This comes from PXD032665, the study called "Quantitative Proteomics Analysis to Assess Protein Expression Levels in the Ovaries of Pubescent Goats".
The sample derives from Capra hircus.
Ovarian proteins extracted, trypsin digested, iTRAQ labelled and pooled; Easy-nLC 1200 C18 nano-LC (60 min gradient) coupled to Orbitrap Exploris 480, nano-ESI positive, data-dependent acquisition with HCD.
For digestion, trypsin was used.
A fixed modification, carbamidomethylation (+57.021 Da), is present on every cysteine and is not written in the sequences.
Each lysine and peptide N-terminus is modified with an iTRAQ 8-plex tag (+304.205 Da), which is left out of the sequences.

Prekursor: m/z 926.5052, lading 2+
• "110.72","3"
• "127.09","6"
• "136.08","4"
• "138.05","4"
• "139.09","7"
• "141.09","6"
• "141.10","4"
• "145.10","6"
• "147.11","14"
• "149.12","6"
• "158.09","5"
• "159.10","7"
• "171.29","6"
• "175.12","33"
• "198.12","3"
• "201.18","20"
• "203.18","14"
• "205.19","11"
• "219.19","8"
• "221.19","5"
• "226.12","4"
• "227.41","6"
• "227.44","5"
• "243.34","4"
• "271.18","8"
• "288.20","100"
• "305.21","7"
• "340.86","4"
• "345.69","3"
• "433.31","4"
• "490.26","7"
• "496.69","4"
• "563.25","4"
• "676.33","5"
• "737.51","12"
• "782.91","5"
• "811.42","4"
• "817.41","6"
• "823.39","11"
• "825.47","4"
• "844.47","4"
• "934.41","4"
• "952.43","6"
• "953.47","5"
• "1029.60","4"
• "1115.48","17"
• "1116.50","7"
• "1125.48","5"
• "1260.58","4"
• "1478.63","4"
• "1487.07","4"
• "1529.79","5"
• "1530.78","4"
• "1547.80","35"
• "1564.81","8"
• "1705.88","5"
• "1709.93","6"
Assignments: 136.08 immonium Y; 158.09 y1-NH3; 175.12 y1; 271.18 y2-NH3; 288.20 y2; 490.26 y4; 676.33 y6; 737.51 b1; 782.91 b8 2+; 823.39 y7; 934.41 y8-H2O; 952.43 y8; 1029.60 b3; 1115.48 y9; 1547.80 b8-NH3; 1564.81 b8
Candidate: KYEFGESDLR
Confidence: 99%
Other contenders: -
PTMs: only the fixed ones; Molecular formula: C69[13C]14H130N20[15N]2O25; Monoisotopic mass: 1850.9988 Da; Mass error: -1.6 ppm; Bonds covered: 7 of 9; Residues whose order the peaks leave open: G5-E6, S7-D8